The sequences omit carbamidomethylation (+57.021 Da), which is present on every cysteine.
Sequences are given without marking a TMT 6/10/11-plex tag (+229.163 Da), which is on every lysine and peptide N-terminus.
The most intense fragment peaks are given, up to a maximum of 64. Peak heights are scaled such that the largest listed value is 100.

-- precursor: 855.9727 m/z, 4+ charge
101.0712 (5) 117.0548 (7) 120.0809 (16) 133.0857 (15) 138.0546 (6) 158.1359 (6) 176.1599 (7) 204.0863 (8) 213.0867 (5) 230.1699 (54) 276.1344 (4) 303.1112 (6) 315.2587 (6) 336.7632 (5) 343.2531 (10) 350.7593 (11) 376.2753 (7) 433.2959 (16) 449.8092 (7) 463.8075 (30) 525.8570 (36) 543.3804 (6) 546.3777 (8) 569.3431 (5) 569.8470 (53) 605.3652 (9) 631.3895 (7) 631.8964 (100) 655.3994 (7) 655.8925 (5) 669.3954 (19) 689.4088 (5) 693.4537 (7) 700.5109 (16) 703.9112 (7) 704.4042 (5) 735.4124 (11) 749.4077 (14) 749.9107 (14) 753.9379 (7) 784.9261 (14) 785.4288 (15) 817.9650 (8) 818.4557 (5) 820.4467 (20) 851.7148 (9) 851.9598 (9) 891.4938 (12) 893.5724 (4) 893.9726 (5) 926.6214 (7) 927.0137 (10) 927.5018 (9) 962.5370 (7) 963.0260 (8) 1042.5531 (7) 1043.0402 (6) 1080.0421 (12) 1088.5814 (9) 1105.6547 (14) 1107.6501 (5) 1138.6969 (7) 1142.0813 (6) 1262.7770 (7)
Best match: LKPEPDAQCAAFQEDPDKFLGK (high)
PTMs: only the fixed ones; Molecular formula: C143[13C]16H250N32[15N]4O44S; Theoretical neutral mass: 3419.8571 Da; Precursor mass error: +1.4 ppm; Cleavages seen: 18 of 21
Explained peaks: 101.0712 is imm(Q), 120.0809 is imm(F), 213.0867 is int. PD, 230.1699 is whole tag, 276.1344 is int. FQ, 303.1112 is int. CAA, 315.2587 is a1, 343.2531 is b1, 350.7593 is b2(2+), 376.2753 is y1, 433.2959 is y2, 463.8075 is b4(2+), 525.8570 is y5(2+), 546.3777 is y3, 569.8470 is b6(2+), 605.3652 is b7(2+), 631.8964 is y7(2+), 669.3954 is b8(2+), 689.4088 is y8(2+), 693.4537 is y4, 700.5109 is b2, 749.4077 is b9(2+), 749.9107 is b9(2+) isotope, 753.9379 is y9(2+), 784.9261 is b10(2+), 785.4288 is b10(2+) isotope, 817.9650 is y10(2+), 820.4467 is b11(2+), 851.7148 is p-NH3(4+), 851.9598 is p-NH3(4+) isotope, 891.4938 is y11(2+), 893.9726 is b12(2+), 927.0137 is y12(2+), 962.5370 is y13(2+), 1042.5531 is y14(2+), 1080.0421 is b15(2+), 1138.6969 is b6, 1142.0813 is y16(2+), 1262.7770 is y7

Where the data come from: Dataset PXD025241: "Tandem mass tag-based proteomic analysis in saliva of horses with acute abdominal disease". The material is from Equus caballus. Sample conditions: material: saliva; mixed conditions: acute abdominal disease and healthy horses with pooled internal standard. The proteins underwent trypsin digestion. Instrument = Q Exactive Plus.